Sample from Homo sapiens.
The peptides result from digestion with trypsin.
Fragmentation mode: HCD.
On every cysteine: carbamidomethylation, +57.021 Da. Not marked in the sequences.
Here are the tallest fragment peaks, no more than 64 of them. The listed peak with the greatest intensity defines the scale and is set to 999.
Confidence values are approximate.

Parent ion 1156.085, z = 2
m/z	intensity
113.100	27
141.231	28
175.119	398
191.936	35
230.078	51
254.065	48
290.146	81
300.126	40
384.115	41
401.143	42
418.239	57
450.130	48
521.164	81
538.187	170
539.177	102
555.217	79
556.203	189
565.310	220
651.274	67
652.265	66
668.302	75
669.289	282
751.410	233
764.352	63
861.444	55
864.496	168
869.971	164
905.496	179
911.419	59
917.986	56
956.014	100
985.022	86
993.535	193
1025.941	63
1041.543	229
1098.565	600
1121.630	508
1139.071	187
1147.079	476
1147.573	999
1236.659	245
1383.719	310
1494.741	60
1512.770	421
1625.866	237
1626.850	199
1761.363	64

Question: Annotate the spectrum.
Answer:
1147.573: parent-NH3²⁺
1098.565: y19²⁺
1121.630: y9
1147.079: parent-H2O²⁺
1512.770: y12
175.119: y1
1383.719: y11
669.289: b7-NH3
1236.659: y10
1625.866: y13
751.410: y6
1041.543: y18²⁺
565.310: y4
993.535: y8
556.203: b6-NH3
905.496: y15²⁺
864.496: y7
869.971: y14²⁺
956.014: y16²⁺
290.146: y2
555.217: b6-H2O
668.302: b7-H2O
911.419: b9-NH3
418.239: y3
230.078: b2
401.143: b4
384.115: b4-NH3

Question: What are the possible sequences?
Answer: DNNGTALLEFDKELSVFKDR [0.99]

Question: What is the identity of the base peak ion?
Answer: Assignment for m/z 1147.573: parent-NH3²⁺, i.e. the whole peptide after loss of ammonia.

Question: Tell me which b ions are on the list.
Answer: b2 and b4.

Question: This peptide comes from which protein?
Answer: Inositol polyphosphate-5-phosphatase A (INPP5A, Q14642), residues 296 to 315.